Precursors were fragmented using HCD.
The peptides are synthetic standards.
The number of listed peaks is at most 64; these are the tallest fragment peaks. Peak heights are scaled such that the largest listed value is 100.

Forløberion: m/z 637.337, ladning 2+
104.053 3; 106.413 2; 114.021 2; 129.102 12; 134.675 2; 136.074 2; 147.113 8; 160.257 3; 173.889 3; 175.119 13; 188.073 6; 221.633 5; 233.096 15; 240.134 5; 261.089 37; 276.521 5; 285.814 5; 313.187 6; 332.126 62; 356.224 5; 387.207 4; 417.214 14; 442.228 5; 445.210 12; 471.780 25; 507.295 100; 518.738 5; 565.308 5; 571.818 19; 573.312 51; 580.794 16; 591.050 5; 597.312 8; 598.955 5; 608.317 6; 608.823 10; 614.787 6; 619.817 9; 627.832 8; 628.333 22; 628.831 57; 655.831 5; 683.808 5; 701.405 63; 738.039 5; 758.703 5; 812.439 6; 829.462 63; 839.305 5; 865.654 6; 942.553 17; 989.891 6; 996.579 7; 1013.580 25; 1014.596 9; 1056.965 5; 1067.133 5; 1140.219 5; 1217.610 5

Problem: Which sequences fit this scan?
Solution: MEALQKQQAAR (prob. 0.99)

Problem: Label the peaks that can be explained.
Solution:
| m/z | ion |
|---|---|
| 175.119 | y1 |
| 573.312 | y5 |
| 701.405 | y6 |
| 829.462 | y7 |
| 942.553 | y8 |
| 471.780 | y8^2+ |
| 1013.580 | y9 |
| 507.295 | y9^2+ |
| 571.818 | y10^2+ |
| 261.089 | b2 |
| 332.126 | b3 |
| 445.210 | b4 |
| 812.439 | y7-NH3 |
| 233.096 | a2 |
| 417.214 | a4 |
| 628.333 | p-H2O^2+ |
| 628.831 | p-NH3^2+ |
| 313.187 | int(ALQ) |
| 442.228 | int(EALQ) |
| 104.053 | imm M |

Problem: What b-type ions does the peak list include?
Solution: b2, b3 and b4.

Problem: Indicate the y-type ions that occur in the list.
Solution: y1, y5, y6, y7, y8, y9 and y10.

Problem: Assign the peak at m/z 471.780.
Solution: m/z 471.780 is assigned as y8^2+, that is, the last 8 residues (LQKQQAAR), charge 2+.

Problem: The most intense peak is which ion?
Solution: m/z 507.295: y9^2+, the last 9 residues (ALQKQQAAR), charge 2+.